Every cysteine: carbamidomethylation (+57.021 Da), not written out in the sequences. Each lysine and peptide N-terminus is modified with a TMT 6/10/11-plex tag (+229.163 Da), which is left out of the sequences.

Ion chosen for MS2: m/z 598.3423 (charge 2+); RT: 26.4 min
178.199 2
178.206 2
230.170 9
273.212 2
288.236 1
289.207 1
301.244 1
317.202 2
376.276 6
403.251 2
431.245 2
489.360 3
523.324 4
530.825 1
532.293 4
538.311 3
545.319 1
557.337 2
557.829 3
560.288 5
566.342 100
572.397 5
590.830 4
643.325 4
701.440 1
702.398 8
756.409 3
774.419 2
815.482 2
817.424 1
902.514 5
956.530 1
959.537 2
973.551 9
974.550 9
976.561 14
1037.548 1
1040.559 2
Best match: SGGEM[Oxidation]LK [0.90]
Modifications: oxidation on M5; Calculated monoisotopic mass: 1194.6684 Da; Backbone bonds with an ion: 5 of 6; From protein: HEAT repeat-containing protein 5B (Heatr5b, Q8C547); Residues: 288-294; Order taken from the database: none
Interpreted peaks:
- y1 +K, 376.276
- y2 +L, 489.360
- b1 +S, 317.202
- b3 +GG, 431.245
- b4 +E, 560.288
- y3-CH4SO, 572.397
- y4-CH4SO, 701.440
- y6-CH4SO, 815.482
- b5-CH4SO, 643.325
- b6-CH4SO, 756.409
- a1, 289.207
- a3, 403.251
- a4, 532.293
- precursor-CH4SO++, 566.342
- tag ion, 230.170

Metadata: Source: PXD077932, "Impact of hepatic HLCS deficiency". Species: Mus musculus. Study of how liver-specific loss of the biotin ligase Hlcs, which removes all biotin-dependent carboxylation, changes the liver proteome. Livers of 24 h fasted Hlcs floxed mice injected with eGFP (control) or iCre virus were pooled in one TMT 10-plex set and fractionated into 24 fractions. Enzyme: trypsin. Instrument: Orbitrap Fusion Lumos; fragmentation: HCD.